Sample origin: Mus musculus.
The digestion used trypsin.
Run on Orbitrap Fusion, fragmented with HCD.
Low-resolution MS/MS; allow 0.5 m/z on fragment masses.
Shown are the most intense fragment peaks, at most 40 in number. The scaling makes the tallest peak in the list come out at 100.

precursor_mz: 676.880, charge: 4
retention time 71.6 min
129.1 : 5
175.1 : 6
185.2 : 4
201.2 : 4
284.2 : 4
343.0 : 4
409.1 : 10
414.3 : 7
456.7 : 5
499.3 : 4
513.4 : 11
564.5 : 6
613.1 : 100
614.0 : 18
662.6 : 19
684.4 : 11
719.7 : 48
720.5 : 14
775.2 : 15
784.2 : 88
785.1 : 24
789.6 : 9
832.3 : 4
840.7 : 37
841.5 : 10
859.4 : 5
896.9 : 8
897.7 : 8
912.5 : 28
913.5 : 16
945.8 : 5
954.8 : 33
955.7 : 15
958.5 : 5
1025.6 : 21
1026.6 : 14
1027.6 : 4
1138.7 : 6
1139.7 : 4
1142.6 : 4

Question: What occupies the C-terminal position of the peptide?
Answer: It is arginine (R).

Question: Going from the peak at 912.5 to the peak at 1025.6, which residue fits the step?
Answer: Here the gap is 113.1, a match for leucine or isoleucine (L/I) with its residue mass of 113.1.

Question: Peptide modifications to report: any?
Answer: No modification to report.

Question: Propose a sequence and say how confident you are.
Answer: KSVVVNGIDLLENVPPRTENELLR
Est. probability: 99%
Competing matches: none

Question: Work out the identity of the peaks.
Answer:
mz,ion
175.1,y1
201.2,y3++
343.0,b7++
414.3,b4
456.7,b9++
513.4,b5
564.5,y9++
613.1,y10++
662.6,y11++
684.4,b7
719.7,y12++
775.2,y13-H2O++
784.2,y13++
789.6,b15++
840.7,y14++
896.9,y15++
912.5,b9
913.5,b9 isotope
954.8,y16++
1025.6,b10
1026.6,b10 isotope
1138.7,b11
1139.7,b11 isotope

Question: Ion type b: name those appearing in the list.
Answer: b4, b5, b7, b9, b10, b11 and b15.

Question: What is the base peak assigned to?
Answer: m/z 613.1 is y10++: the last 10 residues (PPRTENELLR), charge 2+.